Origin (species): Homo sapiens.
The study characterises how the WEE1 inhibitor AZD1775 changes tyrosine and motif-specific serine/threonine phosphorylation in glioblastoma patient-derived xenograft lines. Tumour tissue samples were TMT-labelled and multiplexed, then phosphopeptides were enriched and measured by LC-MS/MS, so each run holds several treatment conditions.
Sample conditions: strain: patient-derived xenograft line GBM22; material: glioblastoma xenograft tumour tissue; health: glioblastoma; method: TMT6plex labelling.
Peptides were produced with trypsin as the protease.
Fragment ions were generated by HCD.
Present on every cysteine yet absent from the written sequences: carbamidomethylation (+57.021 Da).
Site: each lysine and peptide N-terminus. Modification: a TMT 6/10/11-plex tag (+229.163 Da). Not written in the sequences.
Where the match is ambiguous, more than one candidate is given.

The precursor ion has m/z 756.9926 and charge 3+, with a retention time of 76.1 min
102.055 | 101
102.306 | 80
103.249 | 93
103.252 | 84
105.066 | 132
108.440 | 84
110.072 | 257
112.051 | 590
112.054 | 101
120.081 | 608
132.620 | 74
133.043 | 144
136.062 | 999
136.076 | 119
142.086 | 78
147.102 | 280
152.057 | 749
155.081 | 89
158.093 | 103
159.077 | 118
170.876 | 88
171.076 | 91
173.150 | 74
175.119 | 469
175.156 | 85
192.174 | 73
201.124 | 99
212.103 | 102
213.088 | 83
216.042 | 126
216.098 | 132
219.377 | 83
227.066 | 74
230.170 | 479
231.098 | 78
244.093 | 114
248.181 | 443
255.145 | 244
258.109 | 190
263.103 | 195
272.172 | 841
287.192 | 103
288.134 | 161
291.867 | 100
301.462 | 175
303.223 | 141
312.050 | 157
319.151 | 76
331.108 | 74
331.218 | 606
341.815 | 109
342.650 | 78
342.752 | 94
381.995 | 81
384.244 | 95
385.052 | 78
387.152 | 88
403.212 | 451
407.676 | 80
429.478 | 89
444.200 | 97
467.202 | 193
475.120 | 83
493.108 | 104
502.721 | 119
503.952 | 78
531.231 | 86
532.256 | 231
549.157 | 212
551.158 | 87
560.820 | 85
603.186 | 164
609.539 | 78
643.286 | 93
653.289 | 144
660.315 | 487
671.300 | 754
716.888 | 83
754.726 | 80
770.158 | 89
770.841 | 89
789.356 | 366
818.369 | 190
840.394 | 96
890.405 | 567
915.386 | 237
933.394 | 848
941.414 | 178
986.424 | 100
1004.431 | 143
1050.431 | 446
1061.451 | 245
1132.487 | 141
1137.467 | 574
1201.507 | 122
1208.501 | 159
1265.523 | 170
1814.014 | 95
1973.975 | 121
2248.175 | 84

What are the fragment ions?
mz,ion
175.119,y1
272.172,y2
403.212,y3
532.256,y4
660.315,y5
789.356,y6
890.405,y7
1050.431,y8
1137.467,y9
1208.501,y10
1265.523,y11
331.218,b1
671.300,b3
818.369,b4
933.394,b5
1004.431,b6
1061.451,b7
1132.487,b8
158.093,y1-NH3
255.145,y2-NH3
643.286,y5-NH3
653.289,b3-H2O
915.386,b5-H2O
986.424,b6-H2O
1201.507,b9-H2O
303.223,a1
159.077,internal AS
213.088,internal TE-H2O
216.098,internal GAS
231.098,internal TE
244.093,internal DAG
258.109,internal EQ
263.103,internal FD
387.152,internal EQE
603.186,internal PY(ph)FD
102.055,immonium E
120.081,immonium F
133.043,immonium C(cam)
136.076,immonium Y
216.042,immonium Y(ph)
230.170,intact tag

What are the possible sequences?
TPY(ph)FDAGASCTEQEMPR (confidence 99%)

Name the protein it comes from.
Nectin-2 (NECTIN2, Q92692), residues 437 to 453.

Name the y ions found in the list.
y1, y2, y3, y4, y5, y6, y7, y8, y9, y10 and y11.

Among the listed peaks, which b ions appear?
b1, b3, b4, b5, b6, b7 and b8.

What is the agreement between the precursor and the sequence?
Using the theoretical m/z of 756.9883, one obtains an error of +5.7 ppm.